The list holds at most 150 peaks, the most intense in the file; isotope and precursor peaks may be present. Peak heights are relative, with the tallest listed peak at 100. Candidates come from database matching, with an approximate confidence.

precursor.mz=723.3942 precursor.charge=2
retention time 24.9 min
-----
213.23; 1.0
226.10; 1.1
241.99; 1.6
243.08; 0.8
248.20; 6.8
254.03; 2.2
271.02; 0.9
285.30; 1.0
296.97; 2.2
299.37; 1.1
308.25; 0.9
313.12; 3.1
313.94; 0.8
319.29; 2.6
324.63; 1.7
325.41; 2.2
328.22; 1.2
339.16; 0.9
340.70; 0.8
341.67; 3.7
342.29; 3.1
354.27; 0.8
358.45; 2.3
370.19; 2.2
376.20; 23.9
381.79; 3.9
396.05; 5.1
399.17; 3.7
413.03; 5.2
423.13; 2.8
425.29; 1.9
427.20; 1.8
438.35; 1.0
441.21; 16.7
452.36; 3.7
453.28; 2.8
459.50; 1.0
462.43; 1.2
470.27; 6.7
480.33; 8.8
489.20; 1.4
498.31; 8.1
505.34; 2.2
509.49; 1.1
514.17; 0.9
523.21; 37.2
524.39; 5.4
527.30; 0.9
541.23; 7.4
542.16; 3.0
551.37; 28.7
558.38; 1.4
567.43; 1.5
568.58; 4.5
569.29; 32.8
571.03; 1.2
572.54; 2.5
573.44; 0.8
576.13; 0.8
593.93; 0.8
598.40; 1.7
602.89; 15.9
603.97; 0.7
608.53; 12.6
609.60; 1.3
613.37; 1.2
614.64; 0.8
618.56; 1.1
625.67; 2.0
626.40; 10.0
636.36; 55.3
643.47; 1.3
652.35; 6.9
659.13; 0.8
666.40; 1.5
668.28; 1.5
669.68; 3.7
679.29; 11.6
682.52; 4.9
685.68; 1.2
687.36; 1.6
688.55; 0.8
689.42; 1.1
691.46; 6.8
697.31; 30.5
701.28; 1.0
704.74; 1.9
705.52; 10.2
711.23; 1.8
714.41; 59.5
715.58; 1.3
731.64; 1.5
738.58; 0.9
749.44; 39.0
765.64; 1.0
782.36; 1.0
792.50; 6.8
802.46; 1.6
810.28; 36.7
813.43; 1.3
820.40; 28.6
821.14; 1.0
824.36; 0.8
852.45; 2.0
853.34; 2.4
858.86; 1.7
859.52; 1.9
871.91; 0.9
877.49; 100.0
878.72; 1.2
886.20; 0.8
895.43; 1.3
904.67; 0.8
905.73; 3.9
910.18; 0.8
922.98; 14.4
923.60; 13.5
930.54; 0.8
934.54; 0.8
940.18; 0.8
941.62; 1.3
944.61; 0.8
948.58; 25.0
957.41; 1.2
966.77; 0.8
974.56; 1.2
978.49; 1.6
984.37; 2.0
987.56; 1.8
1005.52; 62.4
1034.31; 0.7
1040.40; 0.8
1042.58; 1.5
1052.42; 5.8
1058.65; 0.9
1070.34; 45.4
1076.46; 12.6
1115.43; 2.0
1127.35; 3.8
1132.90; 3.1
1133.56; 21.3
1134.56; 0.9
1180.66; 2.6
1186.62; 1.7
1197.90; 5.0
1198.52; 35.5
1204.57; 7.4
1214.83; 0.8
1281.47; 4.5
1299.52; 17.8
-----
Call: AAVAGAGAGAIIM[Oxidation]GATK - 0.99
Formula: C61H108N18O20S | Calculated mass: 1444.7708 Da | Precursor error: +2.1 ppm | Matched intensity: 75% | Cleavages seen: 15 of 16 | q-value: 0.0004 | Neutral mass: 1444.774 Da
Matched peaks: 248.20 is y2, 313.12 is b4, 319.29 is y3, 342.29 is a5, 370.19 is b5, 376.20 is y4, 423.13 is b6-H2O, 441.21 is b6, 470.27 is a7, 480.33 is b7-H2O, 498.31 is b7, 523.21 is y5, 524.39 is y5 13C, 541.23 is a8, 551.37 is b8-H2O, 569.29 is b8, 602.89 is y14 2+, 626.40 is b9, 636.36 is y6, 652.35 is y15 2+, 679.29 is b10-H2O, 697.31 is b10, 714.41 is precursor-H2O 2+, 749.44 is y7, 792.50 is b11-H2O, 810.28 is b11, 820.40 is y8, 877.49 is y9, 923.60 is b12, 948.58 is y10, 1005.52 is y11, 1052.42 is b13-H2O, 1076.46 is y12, 1133.56 is y13, 1134.56 is y13 13C, 1180.66 is b15-H2O, 1198.52 is b15, 1204.57 is y14, 1299.52 is b16

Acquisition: The study covers Acetobacterium wieringae and Anaerotignum neopropionicum DSM 3847. Cell pellets lysed in SDS buffer with sonication; 60 µg protein run shortly on SDS-PAGE, lane cut into four slices, reduced, alkylated, in-gel trypsin digested, C18 cleanup; nanoLC C18 reversed phase, LTQ-Orbitrap XL positive mode, data-dependent CID MS/MS, label-free quantitation. The sample: strain: Acetobacterium wieringae strain JM + Anaerotignum neopropionicum DSM 3847; material: cell pellet; treatment: carbon monoxide with 20 mM acetate; medium: basal medium with 1 mM formate, 0.1 g/L yeast extract, 20 mM acetate, CO/N2/CO2 (50:30:20) headspace; time: day 15; extract: SDS lysate, in-gel trypsin digest; fraction: gel slice 2. The sample was digested using trypsin. The spectra were recorded with CID fragmentation. The fragment scans are low resolution (about ±0.5 m/z).